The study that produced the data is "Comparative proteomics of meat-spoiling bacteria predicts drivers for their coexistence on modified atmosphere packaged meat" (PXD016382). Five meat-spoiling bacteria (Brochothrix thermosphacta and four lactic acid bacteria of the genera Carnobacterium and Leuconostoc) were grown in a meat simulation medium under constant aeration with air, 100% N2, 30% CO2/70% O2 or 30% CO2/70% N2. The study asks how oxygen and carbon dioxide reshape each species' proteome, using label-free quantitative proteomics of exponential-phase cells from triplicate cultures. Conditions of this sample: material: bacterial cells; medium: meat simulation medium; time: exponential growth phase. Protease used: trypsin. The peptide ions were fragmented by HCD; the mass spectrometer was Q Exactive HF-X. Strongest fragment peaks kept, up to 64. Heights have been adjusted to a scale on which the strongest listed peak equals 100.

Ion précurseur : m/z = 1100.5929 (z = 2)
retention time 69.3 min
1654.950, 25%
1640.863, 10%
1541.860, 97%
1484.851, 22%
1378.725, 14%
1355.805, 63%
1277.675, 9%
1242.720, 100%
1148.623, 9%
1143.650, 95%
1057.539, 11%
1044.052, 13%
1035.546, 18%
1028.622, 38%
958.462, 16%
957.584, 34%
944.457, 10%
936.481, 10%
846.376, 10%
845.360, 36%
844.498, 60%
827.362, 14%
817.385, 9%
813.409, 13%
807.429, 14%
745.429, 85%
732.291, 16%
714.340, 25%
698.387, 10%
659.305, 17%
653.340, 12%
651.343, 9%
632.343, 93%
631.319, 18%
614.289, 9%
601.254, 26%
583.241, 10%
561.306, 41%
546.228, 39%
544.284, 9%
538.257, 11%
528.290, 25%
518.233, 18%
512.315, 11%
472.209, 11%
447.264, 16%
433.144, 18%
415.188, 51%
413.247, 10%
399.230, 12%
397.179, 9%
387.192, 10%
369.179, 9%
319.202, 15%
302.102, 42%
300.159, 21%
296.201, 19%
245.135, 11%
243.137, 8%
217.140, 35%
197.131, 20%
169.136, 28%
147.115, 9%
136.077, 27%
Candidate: LSYPVVYTEIVEGVIFEDK [90%]
Modifications: none
Theoretical neutral mass: 2199.1351 Da
Source protein: Ribonuclease Z (rnz, A0A9Q3SW69)
Position in protein: 113-131
Taxon: Leuconostoc gasicomitatum
Residues whose order the peaks leave open: S2-V5, V6-Y7, G13-V14, F16-D18
Interpreted peaks: imm(Y) (136.08); y1 (147.12); y4 (538.26); y5 (651.34); y7 (807.43); y8 (936.48); y9 (1035.55); y18^2+ (1044.05); y10 (1148.62); y11 (1277.68); y12 (1378.73); y14 (1640.86)